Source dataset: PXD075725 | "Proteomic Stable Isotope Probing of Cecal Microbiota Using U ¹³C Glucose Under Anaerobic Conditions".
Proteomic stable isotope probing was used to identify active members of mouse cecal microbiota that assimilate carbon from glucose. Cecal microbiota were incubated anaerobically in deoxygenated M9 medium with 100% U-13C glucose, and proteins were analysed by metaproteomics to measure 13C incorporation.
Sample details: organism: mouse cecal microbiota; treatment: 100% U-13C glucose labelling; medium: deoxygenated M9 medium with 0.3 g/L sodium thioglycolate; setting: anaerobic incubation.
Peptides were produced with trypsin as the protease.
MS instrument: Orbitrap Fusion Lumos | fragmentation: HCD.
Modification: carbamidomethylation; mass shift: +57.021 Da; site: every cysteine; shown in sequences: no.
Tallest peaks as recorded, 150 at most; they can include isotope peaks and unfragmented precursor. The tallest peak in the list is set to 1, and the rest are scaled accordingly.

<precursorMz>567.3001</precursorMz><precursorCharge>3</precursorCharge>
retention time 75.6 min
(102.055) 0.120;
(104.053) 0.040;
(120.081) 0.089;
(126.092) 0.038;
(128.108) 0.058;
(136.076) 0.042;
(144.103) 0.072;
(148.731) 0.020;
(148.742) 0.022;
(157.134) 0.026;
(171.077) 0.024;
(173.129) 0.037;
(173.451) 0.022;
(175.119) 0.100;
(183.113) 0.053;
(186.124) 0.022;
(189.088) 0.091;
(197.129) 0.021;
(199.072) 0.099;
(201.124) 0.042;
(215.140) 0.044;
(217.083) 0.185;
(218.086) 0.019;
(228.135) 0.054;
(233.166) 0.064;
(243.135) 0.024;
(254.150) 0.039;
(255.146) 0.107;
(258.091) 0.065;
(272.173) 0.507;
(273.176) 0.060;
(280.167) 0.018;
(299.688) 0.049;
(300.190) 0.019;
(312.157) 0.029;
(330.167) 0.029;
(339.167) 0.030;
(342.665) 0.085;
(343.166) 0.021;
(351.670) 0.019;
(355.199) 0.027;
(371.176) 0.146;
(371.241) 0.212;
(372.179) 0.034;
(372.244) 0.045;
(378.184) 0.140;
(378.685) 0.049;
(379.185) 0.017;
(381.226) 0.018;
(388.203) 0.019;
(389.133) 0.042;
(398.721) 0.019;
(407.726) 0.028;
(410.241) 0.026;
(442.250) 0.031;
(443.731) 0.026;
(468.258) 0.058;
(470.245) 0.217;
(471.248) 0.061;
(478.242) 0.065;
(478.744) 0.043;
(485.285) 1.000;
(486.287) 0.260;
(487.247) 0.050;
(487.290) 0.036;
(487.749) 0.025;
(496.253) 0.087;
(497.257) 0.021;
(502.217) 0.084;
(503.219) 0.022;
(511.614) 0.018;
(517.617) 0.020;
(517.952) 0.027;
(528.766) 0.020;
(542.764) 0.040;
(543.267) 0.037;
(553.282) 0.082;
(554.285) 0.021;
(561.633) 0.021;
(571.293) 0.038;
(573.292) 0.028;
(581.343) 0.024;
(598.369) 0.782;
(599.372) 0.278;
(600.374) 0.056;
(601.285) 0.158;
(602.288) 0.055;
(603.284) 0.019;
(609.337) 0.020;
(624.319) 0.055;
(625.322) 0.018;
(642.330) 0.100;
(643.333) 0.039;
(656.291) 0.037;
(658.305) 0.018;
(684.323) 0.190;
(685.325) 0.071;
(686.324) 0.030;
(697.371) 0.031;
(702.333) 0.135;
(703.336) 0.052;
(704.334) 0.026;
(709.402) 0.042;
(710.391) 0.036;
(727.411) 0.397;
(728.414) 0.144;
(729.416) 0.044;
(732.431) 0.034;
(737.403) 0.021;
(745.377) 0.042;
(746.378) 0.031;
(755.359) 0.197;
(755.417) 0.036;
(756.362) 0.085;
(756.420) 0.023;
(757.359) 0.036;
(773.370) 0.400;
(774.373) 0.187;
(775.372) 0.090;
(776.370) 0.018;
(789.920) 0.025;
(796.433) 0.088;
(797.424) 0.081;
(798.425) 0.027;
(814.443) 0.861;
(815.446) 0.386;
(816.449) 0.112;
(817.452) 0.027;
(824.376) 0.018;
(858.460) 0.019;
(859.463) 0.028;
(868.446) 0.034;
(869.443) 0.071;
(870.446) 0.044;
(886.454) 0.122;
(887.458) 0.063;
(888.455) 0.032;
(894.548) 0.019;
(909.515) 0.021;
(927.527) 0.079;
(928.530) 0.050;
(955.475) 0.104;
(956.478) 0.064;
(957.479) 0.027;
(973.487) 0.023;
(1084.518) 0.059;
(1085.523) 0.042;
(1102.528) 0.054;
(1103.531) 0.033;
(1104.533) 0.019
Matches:
1) MPCLVTALSELNVPR	95%
Modifications: only the fixed ones
Error: -0.7 ppm
Intensity explained: 83%
Backbone bonds with an ion: 12 of 14
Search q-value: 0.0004
Labelled peaks: imm. E = 102.055 | imm. M = 104.053 | VT-CO internal = 173.129 | y1 = 175.119 | VT-H2O internal = 183.113 | y3++ = 186.124 | SE-CO internal = 189.088 | VP internal = 197.129 | SE-H2O internal = 199.072 | VT internal = 201.124 | EL-CO internal = 215.140 | SE internal = 217.083 | SE internal isotope = 218.086 | LN internal = 228.135 | EL internal = 243.135 | y2-NH3 = 255.146 | PC internal = 258.091 | y2 = 272.173 | y2 isotope = 273.176 | y5++ = 299.688 | y5++ isotope = 300.190 | LSE-H2O internal = 312.157 | LSE internal = 330.167 | PCL internal = 371.176 | y3 = 371.241 | PCL internal isotope = 372.179 | y3 isotope = 372.244 | b3 = 389.133 | y7-H2O++ = 398.721 | y7++ = 407.726 | y4-NH3 = 468.258 | PCLV internal = 470.245 | PCLV internal isotope = 471.248 | y4 = 485.285 | y4 isotope = 486.287 | y4 2nd isotope = 487.290 | b4 = 502.217 | b4 isotope = 503.219 | PCLVT internal = 571.293 | a5 = 573.292 | y5-NH3 = 581.343 | y5 = 598.369 | y5 isotope = 599.372 | y5 2nd isotope = 600.374 | b5 = 601.285 | b5 isotope = 602.288 | PCLVTA internal = 642.330 | PCLVTA internal isotope = 643.333 | b6-H2O = 684.323 | b6-H2O isotope = 685.325 | b6-H2O 2nd isotope = 686.324 | b6 = 702.333 | b6 isotope = 703.336 | b6 2nd isotope = 704.334 | y6-H2O = 709.402 | y6-NH3 = 710.391 | y6 = 727.411 | y6 isotope = 728.414 | y6 2nd isotope = 729.416 | a7 = 745.377 | a7 isotope = 746.378 | b7-H2O = 755.359 | b7-H2O isotope = 756.362 | b7-H2O 2nd isotope = 757.359 | b7 = 773.370 | b7 isotope = 774.373 | b7 2nd isotope = 775.372 | b7 3rd isotope = 776.370 | y7-H2O = 796.433 | y7-NH3 = 797.424 | y7-NH3 isotope = 798.425 | y7 = 814.443 | y7 isotope = 815.446 | y7 2nd isotope = 816.449 | y7 3rd isotope = 817.452 | a8 = 858.460 | b8-H2O = 868.446 | b8 = 886.454 | b8 isotope = 887.458 | b8 2nd isotope = 888.455 | y8-H2O = 909.515 | y8 = 927.527 | y8 isotope = 928.530 | b9-H2O = 955.475 | b9-H2O isotope = 956.478 | b9-H2O 2nd isotope = 957.479 | b9 = 973.487 | b10-H2O = 1084.518 | b10-H2O isotope = 1085.523 | b10 = 1102.528 | b10 isotope = 1103.531 | b10 2nd isotope = 1104.533